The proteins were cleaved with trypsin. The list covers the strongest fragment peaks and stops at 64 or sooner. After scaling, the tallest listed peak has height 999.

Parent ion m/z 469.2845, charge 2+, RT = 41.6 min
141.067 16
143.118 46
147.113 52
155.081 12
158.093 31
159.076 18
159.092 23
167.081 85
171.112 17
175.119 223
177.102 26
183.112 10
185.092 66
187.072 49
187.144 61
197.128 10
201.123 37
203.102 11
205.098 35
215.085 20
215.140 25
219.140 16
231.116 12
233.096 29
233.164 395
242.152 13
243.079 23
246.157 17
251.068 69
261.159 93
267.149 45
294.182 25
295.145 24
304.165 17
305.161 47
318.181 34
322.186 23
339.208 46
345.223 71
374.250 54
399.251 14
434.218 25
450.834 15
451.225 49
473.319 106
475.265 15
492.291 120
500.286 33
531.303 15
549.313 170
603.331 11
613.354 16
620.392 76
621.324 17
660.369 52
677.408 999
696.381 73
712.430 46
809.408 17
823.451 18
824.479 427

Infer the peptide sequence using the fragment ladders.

The precursor ion (m/z 469.2845, charge 2+) has a neutral mass of 936.554 Da.

Beginning at water plus a proton (19.018), read the y ions from the C-terminus:
y1 147.113: +128.095 = K
y3 374.250: +227.137 = perhaps A + R, or L/I + N, or Q + V (order unknown)
y4 473.319: +99.069 = V
y5 620.392: +147.073 = F
y6 677.408: +57.016 = G
y7 824.479: +147.071 = F
Delta mass, final y ion to intact peptide (MH+): 113.08 = L/I

b series | from N-terminus | start H+ (1.007):
b2 261.159: +260.152 = perhaps F + L/I (order unknown)
b3 318.181: +57.022 = G

Combined: LFGFV{227.137}K. These steps give only the mass of each gap. Leu and Ile weigh the same, so both are written L.

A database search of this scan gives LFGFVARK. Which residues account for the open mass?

227.137 Da is AR, whose residues add up to 227.138.
Whole peptide: calculated 936.555 Da, measured 936.554.

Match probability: 0.99
Assigned peaks: 147.113 -> y(1)+; 374.250 -> y(3)+; 473.319 -> y(4)+; 620.392 -> y(5)+; 677.408 -> y(6)+; 339.208 -> y(6)++; 824.479 -> y(7)+; 261.159 -> b(2)+; 318.181 -> b(3)+; 233.164 -> a(2)+; 143.118 -> int VA-CO; 171.112 -> int VA; 177.102 -> int FG-CO; 205.098 -> int FG; 304.165 -> int GFV